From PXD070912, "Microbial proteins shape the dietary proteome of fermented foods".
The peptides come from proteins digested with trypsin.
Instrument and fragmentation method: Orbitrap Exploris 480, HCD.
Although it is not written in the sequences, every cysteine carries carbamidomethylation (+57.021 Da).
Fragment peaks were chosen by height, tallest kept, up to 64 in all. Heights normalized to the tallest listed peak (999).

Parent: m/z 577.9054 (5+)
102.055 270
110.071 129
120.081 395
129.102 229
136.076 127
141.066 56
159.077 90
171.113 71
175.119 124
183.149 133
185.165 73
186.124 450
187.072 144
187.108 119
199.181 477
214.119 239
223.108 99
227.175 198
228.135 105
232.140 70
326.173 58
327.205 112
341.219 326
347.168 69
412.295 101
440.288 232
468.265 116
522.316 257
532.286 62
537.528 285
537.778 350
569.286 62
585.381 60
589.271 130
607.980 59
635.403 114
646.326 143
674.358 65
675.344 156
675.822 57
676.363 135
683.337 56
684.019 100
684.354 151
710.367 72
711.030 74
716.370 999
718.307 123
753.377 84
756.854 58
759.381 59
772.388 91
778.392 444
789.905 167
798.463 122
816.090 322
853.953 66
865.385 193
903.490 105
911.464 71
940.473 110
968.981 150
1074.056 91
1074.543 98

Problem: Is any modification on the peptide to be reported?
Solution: No modification to report.

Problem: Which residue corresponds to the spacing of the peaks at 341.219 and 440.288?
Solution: A residue mass of 99.068, that of valine (V), matches the observed gap of 99.069.

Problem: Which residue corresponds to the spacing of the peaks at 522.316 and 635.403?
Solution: The interval measures 113.087 and matches leucine or isoleucine (L/I), residue mass 113.084.

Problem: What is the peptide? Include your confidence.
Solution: IINVIGEPIDDKGEINTEHYLPIHR
P(correct): 0.90

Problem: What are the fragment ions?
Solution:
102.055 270 immonium E
110.071 129 immonium H
120.081 395 ?
129.102 229 ?
136.076 127 immonium Y
141.066 56 ?
159.077 90 internal-GE-CO
171.113 71 internal-IG
175.119 124 y1+
183.149 133 ?
185.165 73 ?
186.124 450 internal-KG
187.072 144 internal-GE
187.108 119 ?
199.181 477 a2+
214.119 239 internal-NV
223.108 99 ?
227.175 198 b2+
228.135 105 internal-IN
232.140 70 ?
326.173 58 internal-PID
327.205 112 internal-INV
341.219 326 b3+
347.168 69 ?
412.295 101 a4+
440.288 232 b4+
468.265 116 y7++
522.316 257 y4+
532.286 62 ?
537.528 285 ?
537.778 350 ?
569.286 62 ?
585.381 60 ?
589.271 130 ?
607.980 59 y15+++
635.403 114 y5+
646.326 143 y16+++
674.358 65 b13-NH3++
675.344 156 ?
675.822 57 ?
676.363 135 ?
683.337 56 ?
684.019 100 y17+++
684.354 151 y17+++ iso1
710.367 72 ?
711.030 74 ?
716.370 999 y18+++
718.307 123 ?
753.377 84 ?
756.854 58 ?
759.381 59 y19+++
772.388 91 ?
778.392 444 y20+++
789.905 167 y13++
798.463 122 y6+
816.090 322 y21+++
853.953 66 y14++
865.385 193 ?
903.490 105 ?
911.464 71 y15++
940.473 110 ?
968.981 150 y16++
1074.056 91 y18++
1074.543 98 ?